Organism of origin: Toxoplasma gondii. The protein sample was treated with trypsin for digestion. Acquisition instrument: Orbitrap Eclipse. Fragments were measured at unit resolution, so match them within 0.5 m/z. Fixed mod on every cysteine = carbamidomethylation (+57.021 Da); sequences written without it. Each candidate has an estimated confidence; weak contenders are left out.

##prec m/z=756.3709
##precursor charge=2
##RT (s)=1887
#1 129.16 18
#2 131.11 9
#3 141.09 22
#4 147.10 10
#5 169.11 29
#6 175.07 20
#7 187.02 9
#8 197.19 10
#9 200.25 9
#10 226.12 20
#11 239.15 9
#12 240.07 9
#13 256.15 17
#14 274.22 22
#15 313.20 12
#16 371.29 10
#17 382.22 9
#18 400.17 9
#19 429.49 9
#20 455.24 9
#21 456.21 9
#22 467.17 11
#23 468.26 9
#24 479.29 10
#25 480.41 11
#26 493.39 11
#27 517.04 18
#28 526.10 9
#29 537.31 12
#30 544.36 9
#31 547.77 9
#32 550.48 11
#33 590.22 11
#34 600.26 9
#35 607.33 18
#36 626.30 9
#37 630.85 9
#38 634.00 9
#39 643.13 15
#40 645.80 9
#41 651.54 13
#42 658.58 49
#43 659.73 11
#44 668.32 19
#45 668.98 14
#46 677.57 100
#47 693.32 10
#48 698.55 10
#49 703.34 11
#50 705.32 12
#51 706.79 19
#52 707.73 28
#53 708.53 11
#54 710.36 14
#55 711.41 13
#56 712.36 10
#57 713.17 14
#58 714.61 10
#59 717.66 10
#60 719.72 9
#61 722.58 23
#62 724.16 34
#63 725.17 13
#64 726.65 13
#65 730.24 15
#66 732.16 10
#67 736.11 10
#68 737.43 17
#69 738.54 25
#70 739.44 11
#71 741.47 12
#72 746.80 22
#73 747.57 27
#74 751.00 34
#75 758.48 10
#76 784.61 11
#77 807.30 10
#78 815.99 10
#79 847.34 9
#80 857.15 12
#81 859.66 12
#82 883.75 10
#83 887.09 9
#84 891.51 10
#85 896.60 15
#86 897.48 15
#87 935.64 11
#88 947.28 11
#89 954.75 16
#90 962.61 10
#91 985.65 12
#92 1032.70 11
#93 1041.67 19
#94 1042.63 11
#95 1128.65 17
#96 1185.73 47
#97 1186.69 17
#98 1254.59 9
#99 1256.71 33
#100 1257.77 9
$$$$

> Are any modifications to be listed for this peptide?
No.

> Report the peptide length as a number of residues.
16 residues.

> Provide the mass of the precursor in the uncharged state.
(m/z − 1.00728) × 2 = 1510.727 Da.

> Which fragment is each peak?
147.10: y1 +K, 479.29: y5, 607.33: y6 +Q, 954.75: y9 +SLF, 1041.67: y10 +S, 1128.65: y11 +S, 1185.73: y12 +G, 1256.71: y13 +A, 677.57: y14(2+) +P, 713.17: y15(2+) +A, 256.15: b3 +SAP, 758.48: b9, 129.16: y1-H2O, 737.43: y7-NH3, 141.09: b2-H2O, 131.11: a2, 747.57: precursor-H2O(2+), 1042.63: y10 isotope, 1186.69: y12 isotope, 1257.77: y13 isotope

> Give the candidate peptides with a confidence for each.
  SAPAGSSSLFQGTSSK, near certain

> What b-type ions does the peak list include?
b3 and b9.

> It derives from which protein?
DNA topoisomerase 2 (TGME49_312230, S8ERM4), residues 1353 to 1368.